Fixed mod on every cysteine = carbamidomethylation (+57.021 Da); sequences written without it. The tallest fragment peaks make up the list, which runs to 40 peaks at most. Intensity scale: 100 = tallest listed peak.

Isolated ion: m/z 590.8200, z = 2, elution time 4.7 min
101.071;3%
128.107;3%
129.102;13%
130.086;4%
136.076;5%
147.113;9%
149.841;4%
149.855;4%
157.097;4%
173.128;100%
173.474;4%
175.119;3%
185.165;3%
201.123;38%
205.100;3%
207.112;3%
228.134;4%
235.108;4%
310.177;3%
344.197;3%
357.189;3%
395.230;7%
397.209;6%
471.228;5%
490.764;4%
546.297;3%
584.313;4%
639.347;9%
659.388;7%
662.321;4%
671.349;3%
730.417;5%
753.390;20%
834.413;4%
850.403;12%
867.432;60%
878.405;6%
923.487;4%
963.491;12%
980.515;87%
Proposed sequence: TVINNK[+114.0429]SYK
ID confidence: 0.99
Chemical formula: C51H85N15O17; Share of listed intensity explained: 83%; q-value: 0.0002; Observed mass: 1179.625 Da
Ions assigned:
- 147.113: y1
- 310.177: y2
- 397.209: y3
- 639.347: y4
- 753.390: y5
- 867.432: y6
- 980.515: y7
- 490.764: y7^2
- 201.123: b2
- 129.102: y1-18
- 130.086: y1-17
- 850.403: y6-17
- 963.491: y7-17
- 173.128: a2
- 228.134: internal IN
- 357.189: internal NK[+114.0429]
- 471.228: internal NNK[+114.0429]
- 584.313: internal INNK[+114.0429]
- 136.076: immonium Y

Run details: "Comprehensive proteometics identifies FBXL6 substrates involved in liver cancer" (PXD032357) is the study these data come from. The origin of the sample is Mus musculus. The sample: material: liver tissue; health: tumour-adjacent tissue. The digest was prepared with trypsin. Measured on Orbitrap Fusion (HCD).